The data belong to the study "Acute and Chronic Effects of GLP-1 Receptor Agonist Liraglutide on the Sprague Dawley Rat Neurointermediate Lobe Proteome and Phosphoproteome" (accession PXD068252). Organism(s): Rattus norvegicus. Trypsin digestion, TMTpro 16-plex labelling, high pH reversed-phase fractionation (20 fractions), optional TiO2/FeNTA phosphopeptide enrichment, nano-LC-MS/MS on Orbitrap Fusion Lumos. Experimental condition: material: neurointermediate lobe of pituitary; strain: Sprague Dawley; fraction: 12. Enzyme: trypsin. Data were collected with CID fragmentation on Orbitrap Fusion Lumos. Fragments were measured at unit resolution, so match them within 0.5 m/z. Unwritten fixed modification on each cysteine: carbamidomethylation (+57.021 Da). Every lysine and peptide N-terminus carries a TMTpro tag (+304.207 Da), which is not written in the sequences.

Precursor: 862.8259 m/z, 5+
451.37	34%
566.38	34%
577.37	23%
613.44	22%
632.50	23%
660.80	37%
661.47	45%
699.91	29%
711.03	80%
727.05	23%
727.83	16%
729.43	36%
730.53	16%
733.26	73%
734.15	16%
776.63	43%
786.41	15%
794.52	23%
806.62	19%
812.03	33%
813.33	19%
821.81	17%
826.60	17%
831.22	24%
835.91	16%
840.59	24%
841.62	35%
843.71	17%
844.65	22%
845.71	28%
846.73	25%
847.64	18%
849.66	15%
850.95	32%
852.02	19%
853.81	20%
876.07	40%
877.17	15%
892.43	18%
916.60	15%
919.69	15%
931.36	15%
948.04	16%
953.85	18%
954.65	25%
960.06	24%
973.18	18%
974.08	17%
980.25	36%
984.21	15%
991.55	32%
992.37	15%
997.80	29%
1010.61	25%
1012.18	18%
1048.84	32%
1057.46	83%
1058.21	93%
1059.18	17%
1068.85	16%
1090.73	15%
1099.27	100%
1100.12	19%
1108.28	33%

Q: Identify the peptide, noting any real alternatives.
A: GDEKDPAVMAQSEETPPEEDLLGPNCYYDK, 0.99

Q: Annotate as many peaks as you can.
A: 451.37 = y1 | 566.38 = y2 | 577.37 = b5^2+ | 632.50 = y7^2+ | 661.47 = b7^2+ | 711.03 = b8^2+ | 729.43 = y3 | 730.53 = y3 M+1 | 776.63 = b9^2+ | 812.03 = b10^2+ | 876.07 = b11^2+ | 892.43 = y4 | 919.69 = b12^2+ | 984.21 = b13^2+ | 1057.46 = y15^2+ | 1099.27 = b15^2+ | 1108.28 = y16^2+